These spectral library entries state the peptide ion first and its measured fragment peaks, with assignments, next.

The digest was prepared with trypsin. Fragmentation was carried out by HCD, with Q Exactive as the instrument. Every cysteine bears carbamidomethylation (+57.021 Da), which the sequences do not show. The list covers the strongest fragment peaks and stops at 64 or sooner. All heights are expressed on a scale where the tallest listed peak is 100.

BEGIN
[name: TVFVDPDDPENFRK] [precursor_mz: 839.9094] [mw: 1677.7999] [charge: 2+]
mass/charge,relative abundance,Annotation
120.081,37,imm(F)
124.165,1,
124.170,3,
128.107,2,
129.102,6,y1-H2O
136.076,1,
173.128,63,a2
175.119,1,
185.092,2,int DP-CO
201.123,73,b2
213.087,4,int DP
215.103,2,int VD
216.134,1,
219.149,30,int VF-CO
247.144,19,int VF
298.140,1,
303.170,9,
303.214,3,y2
316.150,1,
328.114,16,int DPD
330.181,1,b3-H2O
341.146,2,int PEN
348.192,47,b3
362.171,37,int FVD
374.207,1,
395.715,2,
419.266,3,a4
443.141,7,int DPDD
447.260,4,b4
450.282,2,y3
453.227,3,y7²⁺
463.220,1,
542.210,2,
544.277,2,b5-H2O
550.263,2,y9-H2O²⁺
550.758,2,y9-NH3²⁺
559.268,33,y9²⁺
562.288,5,b5
564.326,6,y4
616.782,8,y10²⁺
644.312,2,int PENFR
662.325,13,
666.315,2,y11²⁺
666.813,2,y11²⁺ iso1
689.277,2,
739.848,8,y12²⁺
772.412,2,y6-H2O
773.394,5,y6-NH3
790.420,100,y6
888.427,1,y7-NH3
889.401,2,b8
905.448,17,y7
971.423,2,
989.432,7,
1020.475,6,y8
1099.513,3,y9-H2O
1100.505,4,y9-NH3
1104.458,2,
1117.528,82,y9
1214.547,2,y10-H2O
1215.537,3,y10-NH3
1232.555,28,y10
1331.623,11,y11
1478.693,9,y12
END
Posterior probability: 0.99

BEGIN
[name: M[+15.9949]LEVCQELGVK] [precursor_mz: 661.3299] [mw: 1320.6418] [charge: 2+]
mass/charge,relative abundance,Annotation
101.071,10,imm(Q)
102.055,16,imm(E)
110.072,26,
119.049,6,
120.081,90,
129.102,97,y1-H2O
130.065,7,
130.086,28,y1-NH3
133.043,9,imm(C(cam))
136.076,100,
141.102,9,
143.118,16,
147.044,7,
147.113,47,y1
157.134,15,
169.134,35,
171.113,7,
172.072,6,
173.128,10,
175.119,15,
182.048,6,
185.128,9,
185.165,8,
186.087,8,
187.144,27,
191.118,9,
197.129,17,b2-CH4SO
199.181,7,
200.139,6,
201.124,13,
215.139,11,
219.113,16,
226.118,6,
228.134,6,
233.132,85,a2
240.134,6,
243.134,8,
244.129,6,
244.166,6,
246.156,7,
258.145,8,
261.127,43,b2
261.156,8,
283.144,40,
298.140,6,
303.203,14,y3
305.128,9,
311.139,19,
315.133,10,
326.171,16,b3-CH4SO
390.169,33,b3
416.286,9,y4
421.186,7,
425.784,14,
472.276,9,
545.329,6,y5
592.801,6,
637.261,9,
673.387,7,y6
833.419,25,y7
932.490,24,y8
1061.529,34,y9
1174.604,6,y10
1184.592,7,
END
Posterior probability: 0.99